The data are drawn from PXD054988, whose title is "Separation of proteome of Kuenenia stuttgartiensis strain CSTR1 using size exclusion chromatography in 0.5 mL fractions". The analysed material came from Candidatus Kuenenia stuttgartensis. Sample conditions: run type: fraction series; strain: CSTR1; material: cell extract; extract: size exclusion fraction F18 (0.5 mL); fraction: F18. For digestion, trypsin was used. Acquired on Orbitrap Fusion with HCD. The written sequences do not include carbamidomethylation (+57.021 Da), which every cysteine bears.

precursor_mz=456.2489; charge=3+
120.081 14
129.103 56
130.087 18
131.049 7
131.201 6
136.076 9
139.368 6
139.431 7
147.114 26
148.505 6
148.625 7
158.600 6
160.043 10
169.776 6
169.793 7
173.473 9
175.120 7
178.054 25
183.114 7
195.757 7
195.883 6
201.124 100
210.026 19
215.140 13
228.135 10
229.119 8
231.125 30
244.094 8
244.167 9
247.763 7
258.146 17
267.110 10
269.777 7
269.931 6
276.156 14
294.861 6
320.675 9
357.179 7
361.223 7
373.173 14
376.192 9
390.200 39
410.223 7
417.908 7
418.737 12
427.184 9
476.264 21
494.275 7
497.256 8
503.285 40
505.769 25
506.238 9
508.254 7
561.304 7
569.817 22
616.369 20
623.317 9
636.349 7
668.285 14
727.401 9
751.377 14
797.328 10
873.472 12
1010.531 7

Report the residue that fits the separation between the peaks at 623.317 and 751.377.
The observed gap, 128.060, agrees with the residue mass of glutamine (Q), 128.059.

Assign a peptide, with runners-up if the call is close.
DIKHEQIINEK - 0.99

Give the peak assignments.
- 129.103: y1-18
- 130.087: y1-17
- 147.114: y1
- 201.124: a2
- 228.135: internal-IN
- 229.119: b2
- 244.094: internal-NE
- 258.146: y2-18
- 267.110: internal-HE
- 276.156: y2
- 357.179: internal-INE
- 373.173: y3-17
- 376.192: b6(2+)
- 390.200: y3
- 417.908: y10(3+)
- 476.264: b4-18
- 494.275: b4
- 497.256: y8-17(2+)
- 503.285: y4
- 505.769: y8(2+)
- 508.254: internal-HEQI
- 561.304: y9-17(2+)
- 569.817: y9(2+)
- 616.369: y5
- 623.317: b5
- 727.401: y6-17
- 751.377: b6
- 873.472: y7
- 1010.531: y8